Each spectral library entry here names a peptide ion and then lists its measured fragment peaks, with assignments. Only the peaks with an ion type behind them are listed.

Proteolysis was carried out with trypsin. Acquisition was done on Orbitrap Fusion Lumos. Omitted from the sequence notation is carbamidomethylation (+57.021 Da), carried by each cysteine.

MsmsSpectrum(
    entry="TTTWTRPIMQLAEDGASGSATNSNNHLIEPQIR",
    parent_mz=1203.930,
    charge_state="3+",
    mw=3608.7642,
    productMz=np.array([110.071, 159.091, 175.120, 226.117, 286.138, 288.202, 496.286, 513.313, 608.814, 624.344, 642.356, 660.849, 747.377, 755.440, 868.525, 919.454, 957.513, 983.487, 1005.581, 1088.556, 1119.627, 1198.614, 1216.612, 1233.667, 1301.700, 1320.698, 1329.698, 1400.731, 1434.747, 1529.781, 1535.793, 1606.822, 1644.797, 1645.809, 1693.849, 1772.874, 1837.914, 2838.320, 2855.329, 2951.394, 3097.468, 3609.765]),
    y=np.array([9, 3, 12, 5, 6, 3, 9, 100, 4, 3, 56, 3, 15, 56, 44, 5, 9, 6, 25, 12, 9, 7, 17, 8, 7, 13, 14, 4, 11, 9, 7, 7, 8, 13, 4, 4, 4, 6, 10, 8, 11, 71]),
    label=["imm(H)", "imm(W)", "y1", "internal PQ", "b3-H2O", "y2", "y4-NH3", "y4", "b10++", "y5-H2O", "y5", "y11++", "b6", "y6", "y7", "y17++", "b8", "y19++", "y8", "b9", "y9", "b10-H2O", "b10", "y10", "a11", "y11", "b11", "b12", "y12", "b13", "y13", "y14", "b14", "b14 13C", "y15", "b16", "y17", "b27-NH3", "b27", "b28-NH3", "b29", "precursor"]
)
P(correct): 0.99

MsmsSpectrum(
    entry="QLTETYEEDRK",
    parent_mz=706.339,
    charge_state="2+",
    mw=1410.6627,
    productMz=np.array([102.054, 136.075, 203.102, 213.087, 214.155, 224.139, 225.122, 231.098, 242.150, 303.213, 314.133, 325.187, 326.169, 332.145, 343.196, 418.239, 454.228, 526.234, 547.284, 556.258, 585.768, 624.778, 676.326, 821.384, 822.370, 839.385, 922.428, 923.405, 940.435, 1051.465, 1069.485, 1152.507, 1170.524, 1265.563]),
    y=np.array([6, 5, 4, 8, 46, 18, 7, 13, 14, 25, 8, 6, 17, 5, 6, 16, 3, 3, 16, 5, 5, 4, 33, 3, 3, 47, 3, 5, 53, 11, 37, 13, 100, 20]),
    label=["imm(E)", "imm(Y)", "internal TE-CO", "internal TE-H2O", "a2", "b2-H2O", "b2-NH3", "internal TE", "b2", "y2", "internal TET-H2O", "b3-H2O", "b3-NH3", "internal TET", "b3", "y3", "b4-H2O", "y8-H2O++", "y4", "b5-NH3", "y9++", "b10-NH3++", "y5", "y6-H2O", "y6-NH3", "y6", "y7-H2O", "y7-NH3", "y7", "y8-H2O", "y8", "y9-H2O", "y9", "b10"]
)
P(correct): 0.99

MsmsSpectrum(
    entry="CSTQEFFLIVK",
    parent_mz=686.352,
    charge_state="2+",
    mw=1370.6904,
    productMz=np.array([120.081, 129.102, 133.043, 147.113, 220.075, 246.181, 248.069, 331.106, 349.117, 472.347, 553.817, 619.417, 677.347, 766.490, 895.526, 1006.562, 1013.435, 1023.586, 1124.631, 1211.665]),
    y=np.array([13, 48, 52, 31, 40, 56, 45, 40, 18, 25, 20, 30, 24, 55, 89, 21, 14, 59, 100, 31]),
    label=["imm(F)", "y1-H2O", "a1", "y1", "a2", "y2", "b2", "b3-H2O", "b3", "y4", "y9-H2O++", "y5", "precursor-H2O++", "y6", "y7", "y8-NH3", "b8", "y8", "y9", "y10"]
)
P(correct): 0.99

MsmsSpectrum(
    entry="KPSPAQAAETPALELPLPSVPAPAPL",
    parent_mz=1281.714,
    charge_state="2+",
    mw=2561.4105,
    productMz=np.array([141.102, 167.082, 169.097, 185.092, 211.143, 226.155, 229.154, 266.150, 282.180, 284.160, 297.156, 300.189, 337.186, 379.235, 381.212, 397.244, 411.224, 434.239, 452.250, 468.281, 524.309, 565.334, 568.275, 609.334, 664.401, 680.366, 751.404, 848.486, 880.451, 963.488, 964.473, 981.496, 1058.625, 1149.583, 1262.685, 1391.716, 1476.796, 1486.791, 1504.799, 1686.945, 1714.938]),
    y=np.array([8, 5, 25, 3, 7, 3, 100, 30, 2, 5, 3, 5, 54, 5, 2, 52, 7, 8, 6, 4, 4, 65, 3, 3, 5, 4, 5, 15, 14, 5, 3, 28, 6, 9, 5, 18, 6, 2, 34, 4, 14]),
    label=["internal PA-CO", "internal PS-H2O", "internal PA", "internal PS", "y2-H2O", "b2", "y2", "internal PAP", "y3-H2O", "internal PSV", "internal PAQ", "y3", "internal PAPA", "y4-H2O", "internal PSVP", "y4", "internal PALE", "internal PAPAP", "internal PSVPA", "y5", "internal PALEL", "y6", "internal PAQAAE", "b6", "y7", "b7", "b8", "y9", "b9", "b10-H2O", "b10-NH3", "b10", "y11", "b12", "b13", "b14", "a15", "b15-H2O", "b15", "a17", "b17"]
)
P(correct): 0.99